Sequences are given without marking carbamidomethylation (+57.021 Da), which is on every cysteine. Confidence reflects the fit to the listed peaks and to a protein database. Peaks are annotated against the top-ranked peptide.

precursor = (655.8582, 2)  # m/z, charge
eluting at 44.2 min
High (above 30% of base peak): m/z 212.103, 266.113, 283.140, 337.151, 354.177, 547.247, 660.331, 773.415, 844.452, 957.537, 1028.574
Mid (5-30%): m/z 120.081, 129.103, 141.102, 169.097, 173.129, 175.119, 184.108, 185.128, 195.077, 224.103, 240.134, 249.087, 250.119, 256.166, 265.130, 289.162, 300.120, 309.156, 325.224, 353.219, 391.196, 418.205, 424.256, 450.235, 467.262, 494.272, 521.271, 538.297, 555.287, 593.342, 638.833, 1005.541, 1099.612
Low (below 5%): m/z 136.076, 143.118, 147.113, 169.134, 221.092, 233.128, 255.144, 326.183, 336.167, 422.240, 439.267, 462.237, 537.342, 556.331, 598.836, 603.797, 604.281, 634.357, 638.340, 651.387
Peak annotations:
175.119  y1
289.162  y2
418.205  y3
547.247  y4
660.331  y5
773.415  y6
844.452  y7
957.537  y8
1028.574  y9
1099.612  y10
598.836  y11^2
212.103  b2
283.140  b3
354.177  b4
467.262  b5
538.297  b6
651.387  b7
195.077  b2-NH3
265.130  b3-H2O
266.113  b3-NH3
336.167  b4-H2O
337.151  b4-NH3
450.235  b5-NH3
521.271  b6-NH3
634.357  b7-NH3
184.108  a2
255.144  a3
326.183  a4
439.267  a5
141.102  int. PA-CO
169.097  int. PA
185.128  int. AL
240.134  int. PAA
256.166  int. AAL
353.219  int. PAAL
424.256  int. PAALA
537.342  int. PAALAL
Leading candidate: NPAALALIEENR (confidence 99%)
Molecular formula: C56H95N17O19 | Monoisotopic mass: 1309.6990 Da | Precursor mass error: +2.2 ppm | Backbone bonds with an ion: 11 of 11 | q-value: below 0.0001 | Protein match: Decarboxylating cobalt-precorrin-6B (C(15))-methyltransferase (GPY51_10595, A0A6L9JN40) | Species: Photorhabdus laumondii | Observed mass: 1309.702 Da

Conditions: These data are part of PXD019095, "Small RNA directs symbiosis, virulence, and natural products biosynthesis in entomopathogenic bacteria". The sample analysed here came from Photorhabdus laumondii. Proteolysis: trypsin. Instrument = Q Exactive.